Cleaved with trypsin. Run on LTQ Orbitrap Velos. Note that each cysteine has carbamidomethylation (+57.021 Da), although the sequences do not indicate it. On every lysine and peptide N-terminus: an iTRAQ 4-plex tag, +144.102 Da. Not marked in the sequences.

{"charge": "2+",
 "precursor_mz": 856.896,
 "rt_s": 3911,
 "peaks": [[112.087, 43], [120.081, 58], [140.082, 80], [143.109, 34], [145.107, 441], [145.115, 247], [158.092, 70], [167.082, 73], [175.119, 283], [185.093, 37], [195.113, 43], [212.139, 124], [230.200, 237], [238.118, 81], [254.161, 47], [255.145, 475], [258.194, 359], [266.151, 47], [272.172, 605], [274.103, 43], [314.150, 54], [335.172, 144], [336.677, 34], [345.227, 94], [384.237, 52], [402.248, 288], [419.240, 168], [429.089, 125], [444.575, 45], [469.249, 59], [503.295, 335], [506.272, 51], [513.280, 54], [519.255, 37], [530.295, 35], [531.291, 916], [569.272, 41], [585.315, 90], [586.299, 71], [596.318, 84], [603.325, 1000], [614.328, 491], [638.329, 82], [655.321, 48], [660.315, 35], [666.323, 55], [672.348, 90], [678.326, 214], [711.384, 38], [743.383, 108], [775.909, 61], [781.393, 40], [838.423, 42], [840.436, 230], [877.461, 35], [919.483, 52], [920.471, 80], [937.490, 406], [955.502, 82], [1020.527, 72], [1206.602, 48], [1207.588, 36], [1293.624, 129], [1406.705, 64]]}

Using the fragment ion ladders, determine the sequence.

For the precursor at m/z 856.896 in charge state 2+, the neutral mass is 1711.777 Da.

From the C-terminus, the y series, with water plus one proton (19.018) as its origin:
y1 175.119: +156.101 = R
y2 272.172: +97.053 = P
y3 419.240: +147.068 = F
y4 506.272: +87.032 = S
y5 603.325: +97.053 = P
The whole peptide (MH+) lies 1109.46 above the last y ion, matching a gap (residues unknown)

b series read N-terminus first; origin at a proton (1.007):
b1 258.194: +257.187 = L/I with the terminal +144.10
b2 345.227: +87.033 = S
b3 402.248: +57.021 = G
b4 531.291: +129.043 = E
b5 678.326: +147.035 = M(+15.99)

From b 678.326, y 603.325 and the neutral mass: 432.14 = a gap (residues unknown)

So far the sequence reads LSGEM(ox)[432.14 Da]PSFPR, with masses in place of the unread parts. I and L are not distinguished.

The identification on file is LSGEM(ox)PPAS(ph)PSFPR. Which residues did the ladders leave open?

PPAS(ph) weighs 432.141, for the gap of 432.14.
Whole peptide: calculated 1711.776 Da, measured 1711.777.

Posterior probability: 0.99
Ions assigned: 175.119 is y1; 272.172 is y2; 419.240 is y3; 506.272 is y4; 603.325 is y5; 258.194 is b1; 345.227 is b2; 402.248 is b3; 531.291 is b4; 678.326 is b5; 158.092 is y1-NH3; 254.161 is y2-H2O; 255.145 is y2-NH3; 585.315 is y5-H2O; 586.299 is y5-NH3; 672.348 is y6-H3PO4; 743.383 is y7-H3PO4; 840.436 is y8-H3PO4; 937.490 is y9-H3PO4; 469.249 is y9-H3PO4(2+); 384.237 is b3-H2O; 513.280 is b4-H2O; 614.328 is b5-CH4SO; 660.315 is b5-H2O; 711.384 is b6-CH4SO; 230.200 is a1; 503.295 is a4; 167.082 is int PS-H2O; 185.093 is int PS; 195.113 is int PP; 266.151 is int PPA; 274.103 is int SGE; 112.087 is imm. R-NH3; 120.081 is imm. F; 145.107 is whole tag